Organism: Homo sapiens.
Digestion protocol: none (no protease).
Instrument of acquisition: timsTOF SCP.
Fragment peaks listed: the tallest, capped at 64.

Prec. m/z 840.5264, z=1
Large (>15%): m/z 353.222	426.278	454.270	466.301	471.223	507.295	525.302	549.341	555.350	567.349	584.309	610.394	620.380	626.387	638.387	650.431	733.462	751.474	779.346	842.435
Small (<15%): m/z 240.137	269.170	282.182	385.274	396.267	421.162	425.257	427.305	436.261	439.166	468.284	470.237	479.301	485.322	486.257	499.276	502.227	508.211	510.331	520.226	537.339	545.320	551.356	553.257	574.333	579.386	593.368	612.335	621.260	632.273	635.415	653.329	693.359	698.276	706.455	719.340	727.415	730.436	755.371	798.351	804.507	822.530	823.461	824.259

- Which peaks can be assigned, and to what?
  555.35 [y6], 626.39 [y7], 454.27 [b5], 567.35 [b6], 638.39 [b7], 751.47 [b8], 436.26 [b5-H2O], 549.34 [b6-H2O], 620.38 [b7-H2O], 733.46 [b8-H2O], 426.28 [a5], 610.39 [a7], 240.14 [int APA], 282.18 [int PAL], 353.22 [int APAL], 466.30 [int PALAL]

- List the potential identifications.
  #1 LTAPALALA (0.95)
#2 LPALATALA (0.05)

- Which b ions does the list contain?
  b5, b6, b7 and b8.